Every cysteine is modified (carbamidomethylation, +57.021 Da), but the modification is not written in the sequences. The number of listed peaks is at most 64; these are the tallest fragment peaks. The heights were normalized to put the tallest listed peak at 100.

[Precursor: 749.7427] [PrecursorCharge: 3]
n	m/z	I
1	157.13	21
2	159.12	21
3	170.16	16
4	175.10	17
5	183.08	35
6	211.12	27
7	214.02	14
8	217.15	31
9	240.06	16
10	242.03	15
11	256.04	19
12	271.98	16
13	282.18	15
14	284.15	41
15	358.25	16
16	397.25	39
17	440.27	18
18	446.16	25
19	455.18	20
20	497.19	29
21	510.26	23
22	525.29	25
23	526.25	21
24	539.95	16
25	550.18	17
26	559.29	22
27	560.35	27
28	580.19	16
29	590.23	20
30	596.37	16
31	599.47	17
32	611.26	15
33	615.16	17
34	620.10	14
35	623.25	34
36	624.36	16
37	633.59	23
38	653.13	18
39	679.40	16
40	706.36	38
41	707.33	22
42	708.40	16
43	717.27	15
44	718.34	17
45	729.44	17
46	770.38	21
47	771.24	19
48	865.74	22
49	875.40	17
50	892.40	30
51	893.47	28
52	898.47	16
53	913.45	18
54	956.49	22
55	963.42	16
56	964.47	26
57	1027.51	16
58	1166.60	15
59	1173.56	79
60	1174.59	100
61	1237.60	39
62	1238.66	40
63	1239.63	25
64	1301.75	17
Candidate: LPFPWLQKPLAWFISTM[Oxidation]R
Est. probability: 99%
Calculated mass: 2246.2074 Da
Precursor mass error: -0.5 ppm
Share of listed intensity explained: 24%
Bonds covered: 12 of 17
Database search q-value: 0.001
Peak identities:
  157.13 y(1)-18
  159.12 Imm-W
  175.10 y(1)
  183.08 a(2)
  211.12 b(2)
  358.25 b(3)
  455.18 b(4)
  510.26 y(4)
  623.25 y(5)
  624.36 y(5) M+1
  770.38 y(6)
  913.45 b(15)^2
  956.49 y(7)
  963.42 b(16)^2
  1027.51 y(8)
  1237.60 y(10)

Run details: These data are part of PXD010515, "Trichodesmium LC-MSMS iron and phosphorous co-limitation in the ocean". This one is from Trichodesmium erythraeum IMS101. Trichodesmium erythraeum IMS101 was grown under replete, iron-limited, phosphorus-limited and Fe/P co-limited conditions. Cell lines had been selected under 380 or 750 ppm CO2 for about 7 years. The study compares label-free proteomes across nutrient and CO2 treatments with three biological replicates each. Sample conditions: strain: IMS101. Enzymatic digestion was performed using trypsin. Instrument: Orbitrap Fusion. Fragment masses are of low resolution, good to about 0.5 m/z.